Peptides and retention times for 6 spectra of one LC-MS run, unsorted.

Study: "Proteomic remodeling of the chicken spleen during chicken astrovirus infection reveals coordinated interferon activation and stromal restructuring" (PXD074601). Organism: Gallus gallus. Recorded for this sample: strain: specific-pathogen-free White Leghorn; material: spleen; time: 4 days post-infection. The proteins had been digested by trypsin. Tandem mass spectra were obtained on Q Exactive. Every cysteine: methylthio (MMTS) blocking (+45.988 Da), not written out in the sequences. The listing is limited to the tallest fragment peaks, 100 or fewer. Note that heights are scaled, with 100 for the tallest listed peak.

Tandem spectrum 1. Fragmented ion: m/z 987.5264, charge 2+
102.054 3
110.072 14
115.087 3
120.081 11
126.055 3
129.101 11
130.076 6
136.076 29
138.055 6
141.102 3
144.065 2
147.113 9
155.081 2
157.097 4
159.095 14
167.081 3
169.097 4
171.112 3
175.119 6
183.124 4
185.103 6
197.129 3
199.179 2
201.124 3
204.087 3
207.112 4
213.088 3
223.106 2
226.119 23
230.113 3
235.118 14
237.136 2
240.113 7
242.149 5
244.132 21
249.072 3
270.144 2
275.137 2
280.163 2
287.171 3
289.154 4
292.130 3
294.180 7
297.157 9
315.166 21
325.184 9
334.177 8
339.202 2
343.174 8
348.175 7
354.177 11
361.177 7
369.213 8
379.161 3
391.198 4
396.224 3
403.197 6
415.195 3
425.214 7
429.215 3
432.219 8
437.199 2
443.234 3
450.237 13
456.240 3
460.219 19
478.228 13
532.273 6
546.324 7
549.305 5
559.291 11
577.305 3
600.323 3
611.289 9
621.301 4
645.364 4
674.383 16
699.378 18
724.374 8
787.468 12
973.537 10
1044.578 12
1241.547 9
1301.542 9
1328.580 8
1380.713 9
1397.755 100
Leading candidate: GSVAYVPQQAWIQNATLK
Reliability: 99%
Ion assignments: 129.10 (y1-H2O), 136.08 (imm. Y), 147.11 (y1), 171.11 (VA internal), 197.13 (VP internal), 226.12 (b3-H2O), 242.15 (IQ internal), 244.13 (b3), 287.17 (a4), 297.16 (b4-H2O), 315.17 (b4), 334.18 (VAY internal), 354.18 (PQQ internal), 415.20 (QNAT internal), 425.21 (PQQA internal), 450.24 (a5), 460.22 (b5-H2O), 478.23 (b5), 546.32 (y5), 549.31 (a6), 559.29 (b6-H2O), 577.31 (b6), 611.29 (PQQAW internal), 674.38 (y6), 699.38 (y12^2), 724.37 (PQQAWI internal), 787.47 (y7), 973.54 (y8), 1044.58 (y9), 1380.71 (y12-NH3), 1397.76 (y12)
Elution time: 113.5 minutes

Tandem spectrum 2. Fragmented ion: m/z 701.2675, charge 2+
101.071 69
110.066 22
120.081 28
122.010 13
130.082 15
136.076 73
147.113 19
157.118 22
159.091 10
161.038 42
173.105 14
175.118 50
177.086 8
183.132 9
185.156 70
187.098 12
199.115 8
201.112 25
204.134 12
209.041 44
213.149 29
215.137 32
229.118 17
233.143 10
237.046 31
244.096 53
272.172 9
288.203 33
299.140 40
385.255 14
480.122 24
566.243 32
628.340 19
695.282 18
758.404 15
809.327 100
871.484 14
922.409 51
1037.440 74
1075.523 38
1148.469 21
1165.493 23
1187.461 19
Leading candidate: SCQDINECEIR
Reliability: 99%
Ion assignments: 101.07 (imm. Q), 175.12 (y1), 209.04 (a2), 288.20 (y2), 480.12 (b4), 566.24 (y4), 695.28 (y5), 809.33 (y6), 922.41 (y7), 1037.44 (y8), 1148.47 (y9-NH3), 1165.49 (y9)
Elution time: 90.2 minutes

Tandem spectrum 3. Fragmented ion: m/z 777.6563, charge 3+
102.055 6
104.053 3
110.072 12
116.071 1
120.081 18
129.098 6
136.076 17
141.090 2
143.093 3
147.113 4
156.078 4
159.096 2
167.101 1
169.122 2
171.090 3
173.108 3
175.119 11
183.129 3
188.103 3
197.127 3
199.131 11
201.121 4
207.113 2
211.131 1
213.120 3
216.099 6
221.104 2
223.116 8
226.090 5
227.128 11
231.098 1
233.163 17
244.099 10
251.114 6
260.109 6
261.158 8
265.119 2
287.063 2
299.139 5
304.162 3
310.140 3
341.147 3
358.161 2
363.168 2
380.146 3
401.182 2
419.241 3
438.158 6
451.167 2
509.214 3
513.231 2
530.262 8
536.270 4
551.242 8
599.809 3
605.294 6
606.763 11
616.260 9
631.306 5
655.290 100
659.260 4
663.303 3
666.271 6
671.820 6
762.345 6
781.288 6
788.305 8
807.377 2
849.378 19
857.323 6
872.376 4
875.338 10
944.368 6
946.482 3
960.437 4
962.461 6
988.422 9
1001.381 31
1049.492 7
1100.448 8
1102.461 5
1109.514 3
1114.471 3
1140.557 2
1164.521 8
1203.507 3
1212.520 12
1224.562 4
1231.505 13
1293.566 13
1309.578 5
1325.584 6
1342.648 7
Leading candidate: REDEEESLNEVGYDDIGGCR
Reliability: 99%
Ion assignments: 102.06 (imm. E), 136.08 (imm. Y), 175.12 (y1), 401.18 (b3), 438.16 (y4), 551.24 (y5), 616.26 (b10^2), 659.26 (b5), 666.27 (y6), 781.29 (y7), 788.31 (b6), 857.32 (b7-H2O), 875.34 (b7), 944.37 (y8), 988.42 (b8), 1001.38 (y9), 1100.45 (y10), 1102.46 (b9), 1203.51 (a10), 1231.51 (b10)
Likely interfering peptide: FLEDSLSMTPEER [z=2] - 261.16 (b2), 304.16 (y2), 631.31 (y5), 762.35 (y6), 849.38 (y7), 962.46 (y8), 1049.49 (y9), 1164.52 (y10), 1293.57 (y11)
Elution time: 91.5 minutes

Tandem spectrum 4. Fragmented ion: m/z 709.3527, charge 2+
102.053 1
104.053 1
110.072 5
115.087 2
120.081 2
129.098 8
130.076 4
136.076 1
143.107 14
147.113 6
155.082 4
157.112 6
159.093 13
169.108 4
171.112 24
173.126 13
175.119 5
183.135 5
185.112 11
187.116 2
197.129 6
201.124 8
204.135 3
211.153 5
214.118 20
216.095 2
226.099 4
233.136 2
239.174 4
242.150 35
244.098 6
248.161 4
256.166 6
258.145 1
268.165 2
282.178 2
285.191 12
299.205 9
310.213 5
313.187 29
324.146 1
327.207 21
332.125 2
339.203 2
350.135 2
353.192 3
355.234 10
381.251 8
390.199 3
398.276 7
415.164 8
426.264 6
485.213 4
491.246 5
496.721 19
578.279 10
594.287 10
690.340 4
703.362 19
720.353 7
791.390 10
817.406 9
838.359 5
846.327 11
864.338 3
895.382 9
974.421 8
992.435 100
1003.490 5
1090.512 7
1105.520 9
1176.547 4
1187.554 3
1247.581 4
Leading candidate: VAAALPGMESTQDK
Reliability: 99%
Ion assignments: 104.05 (imm. M), 147.11 (y1), 155.08 (PG internal), 171.11 (b2), 214.12 (AAA internal), 242.15 (b3), 256.17 (AAL internal), 268.17 (LPG internal), 285.19 (a4), 313.19 (b4), 339.20 (ALPG internal), 390.20 (y3), 415.16 (PGME internal), 491.25 (y4), 496.72 (y9^2), 578.28 (y5), 838.36 (y7), 895.38 (y8), 974.42 (y9-H2O), 992.44 (y9), 1105.52 (y10), 1176.55 (y11)
Elution time: 60.8 minutes

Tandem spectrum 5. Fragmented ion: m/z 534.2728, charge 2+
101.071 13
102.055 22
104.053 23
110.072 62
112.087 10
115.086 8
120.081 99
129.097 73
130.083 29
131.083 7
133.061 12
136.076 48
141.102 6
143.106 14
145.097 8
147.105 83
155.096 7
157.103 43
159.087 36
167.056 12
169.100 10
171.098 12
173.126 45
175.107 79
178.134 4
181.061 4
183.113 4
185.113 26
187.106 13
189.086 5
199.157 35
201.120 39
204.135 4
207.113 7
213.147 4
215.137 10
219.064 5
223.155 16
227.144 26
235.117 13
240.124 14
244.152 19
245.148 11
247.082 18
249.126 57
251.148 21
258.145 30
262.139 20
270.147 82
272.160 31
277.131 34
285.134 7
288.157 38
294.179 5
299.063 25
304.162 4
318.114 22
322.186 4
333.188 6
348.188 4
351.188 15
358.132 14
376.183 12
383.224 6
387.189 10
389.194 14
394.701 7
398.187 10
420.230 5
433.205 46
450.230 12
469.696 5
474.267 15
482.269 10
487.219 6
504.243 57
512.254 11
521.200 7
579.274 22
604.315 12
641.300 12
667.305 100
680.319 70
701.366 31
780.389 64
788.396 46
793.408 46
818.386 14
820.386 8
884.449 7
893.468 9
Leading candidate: SSILYAGNDK
Reliability: 99%
Ion assignments: 136.08 (imm. Y), 262.14 (y2), 270.15 (b3-H2O), 288.16 (b3), 376.18 (y3), 433.21 (y4), 487.22 (y5-NH3), 504.24 (y5), 667.31 (y6), 780.39 (y7), 788.40 (b8-H2O), 893.47 (y8)
Elution time: 43.5 minutes

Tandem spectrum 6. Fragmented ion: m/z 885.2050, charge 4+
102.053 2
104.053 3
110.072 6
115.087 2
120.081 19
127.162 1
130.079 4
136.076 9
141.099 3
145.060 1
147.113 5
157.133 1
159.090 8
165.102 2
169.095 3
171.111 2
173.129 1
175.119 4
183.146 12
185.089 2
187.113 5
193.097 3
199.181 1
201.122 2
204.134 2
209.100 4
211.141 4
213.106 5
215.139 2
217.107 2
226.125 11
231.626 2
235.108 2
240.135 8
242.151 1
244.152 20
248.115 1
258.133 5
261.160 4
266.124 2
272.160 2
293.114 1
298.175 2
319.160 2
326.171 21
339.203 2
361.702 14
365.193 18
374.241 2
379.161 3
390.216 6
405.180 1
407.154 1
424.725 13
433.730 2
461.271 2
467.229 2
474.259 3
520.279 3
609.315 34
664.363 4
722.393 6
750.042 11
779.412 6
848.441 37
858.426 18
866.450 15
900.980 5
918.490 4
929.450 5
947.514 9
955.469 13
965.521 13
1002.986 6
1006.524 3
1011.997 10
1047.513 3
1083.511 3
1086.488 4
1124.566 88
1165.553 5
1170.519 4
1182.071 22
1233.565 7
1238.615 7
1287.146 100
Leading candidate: HAGVPFLGSVPLDPQLSQSLEEGRDFIQEFPK
Reliability: 99%
Ion assignments: 102.05 (imm. E), 110.07 (imm. H), 120.08 (imm. F), 145.06 (GS internal), 147.11 (y1), 171.11 (LG internal), 173.13 (LS-CO internal), 201.12 (LS internal), 209.10 (b2), 231.63 (b5^2), 242.15 (QL internal), 248.12 (b3-H2O), 261.16 (FL internal), 266.12 (b3), 326.17 (PLD internal), 339.20 (PQL internal), 361.70 (b7^2), 365.19 (b4), 390.22 (b8^2), 424.73 (b9-H2O^2), 433.73 (b9^2), 474.26 (b10-H2O^2), 520.28 (y4), 609.32 (b6), 664.36 (PLDPQL internal), 722.39 (b7), 750.04 (y19^3), 779.41 (b8), 848.44 (b9-H2O), 858.43 (y22^3), 866.45 (b9), 947.51 (b10-H2O), 955.47 (y16^2), 965.52 (b10), 1002.99 (y17-H2O^2), 1012.00 (y17^2), 1124.57 (y19^2), 1182.07 (y20^2), 1238.62 (y21^2), 1287.15 (y22^2)
Elution time: 169.4 minutes